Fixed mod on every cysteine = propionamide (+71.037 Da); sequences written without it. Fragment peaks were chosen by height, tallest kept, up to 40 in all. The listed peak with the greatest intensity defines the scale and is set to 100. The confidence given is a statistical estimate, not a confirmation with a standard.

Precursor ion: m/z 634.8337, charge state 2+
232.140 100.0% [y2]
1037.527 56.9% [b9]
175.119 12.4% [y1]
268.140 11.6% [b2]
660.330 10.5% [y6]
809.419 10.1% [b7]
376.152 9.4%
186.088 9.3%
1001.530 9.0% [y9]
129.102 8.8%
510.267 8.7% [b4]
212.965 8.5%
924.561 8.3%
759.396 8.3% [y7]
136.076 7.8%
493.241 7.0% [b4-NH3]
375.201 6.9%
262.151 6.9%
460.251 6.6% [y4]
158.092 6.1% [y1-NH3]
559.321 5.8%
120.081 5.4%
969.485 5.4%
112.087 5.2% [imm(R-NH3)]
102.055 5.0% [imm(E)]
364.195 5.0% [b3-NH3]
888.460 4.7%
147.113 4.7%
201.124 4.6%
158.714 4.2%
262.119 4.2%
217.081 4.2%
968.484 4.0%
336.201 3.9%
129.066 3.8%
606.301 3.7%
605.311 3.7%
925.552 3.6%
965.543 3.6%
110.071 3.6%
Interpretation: [Gln->pyro-Glu]-QRIEVAELDGR [99%]
Mods: cyclisation to pyroglutamate on the N-terminus; Theoretical neutral mass: 1267.6521 Da; Error: +0.6 ppm; Matched intensity: 65%; Bonds covered: 6 of 10; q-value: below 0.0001; Protein: Low-density lipoprotein receptor-related protein 2 (LRP2, F1N6H1); Residues: 4161-4171; Precursor neutral mass: 1267.653 Da

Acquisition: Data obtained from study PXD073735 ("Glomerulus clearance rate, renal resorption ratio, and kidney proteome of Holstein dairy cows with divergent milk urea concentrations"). The sample was obtained from Bos taurus. Experimental condition: strain: German Holstein; material: kidney cortex and medulla; medium: total mixed ration, 15% crude protein. Protein digestion was performed with trypsin. The measurements were made on Q Exactive HF.